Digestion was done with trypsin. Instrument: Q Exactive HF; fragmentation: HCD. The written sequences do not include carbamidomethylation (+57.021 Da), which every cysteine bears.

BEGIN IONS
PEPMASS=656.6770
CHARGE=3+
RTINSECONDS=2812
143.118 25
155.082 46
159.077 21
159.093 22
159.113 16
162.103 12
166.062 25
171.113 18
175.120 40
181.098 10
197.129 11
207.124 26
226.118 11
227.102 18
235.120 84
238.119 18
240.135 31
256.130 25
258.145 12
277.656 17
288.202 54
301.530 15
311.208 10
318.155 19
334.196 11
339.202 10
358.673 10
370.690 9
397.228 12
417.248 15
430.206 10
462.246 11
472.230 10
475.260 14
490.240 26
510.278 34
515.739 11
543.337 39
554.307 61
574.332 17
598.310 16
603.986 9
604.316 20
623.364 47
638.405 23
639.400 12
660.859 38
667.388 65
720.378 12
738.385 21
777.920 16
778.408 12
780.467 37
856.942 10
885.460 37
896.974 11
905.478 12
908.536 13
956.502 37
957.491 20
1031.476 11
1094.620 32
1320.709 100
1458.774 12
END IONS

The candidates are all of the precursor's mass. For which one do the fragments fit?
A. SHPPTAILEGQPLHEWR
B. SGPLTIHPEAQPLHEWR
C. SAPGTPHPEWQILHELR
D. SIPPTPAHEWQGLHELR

Selected: C, SAPGTPHPEWQILHELR.

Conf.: 0.99
Fragment matches: 175.120 [y1]; 288.202 [y2]; 417.248 [y3]; 554.307 [y4]; 277.656 [y4++]; 667.388 [y5]; 334.196 [y5++]; 780.467 [y6]; 908.536 [y7]; 1094.620 [y8]; 1320.709 [y10]; 660.859 [y10++]; 777.920 [y12++]; 856.942 [y14++]; 905.478 [y15++]; 603.986 [y15+++]; 159.077 [b2]; 256.130 [b3]; 720.378 [y11-H2O++]; 896.974 [y15-NH3++]; 238.119 [b3-H2O]; 155.082 [internal PG]; 207.124 [internal PH-CO]; 226.118 [internal APG]; 227.102 [internal PE]; 235.120 [internal PH]; 490.240 [internal PGTPH]; 159.093 [Imm-W]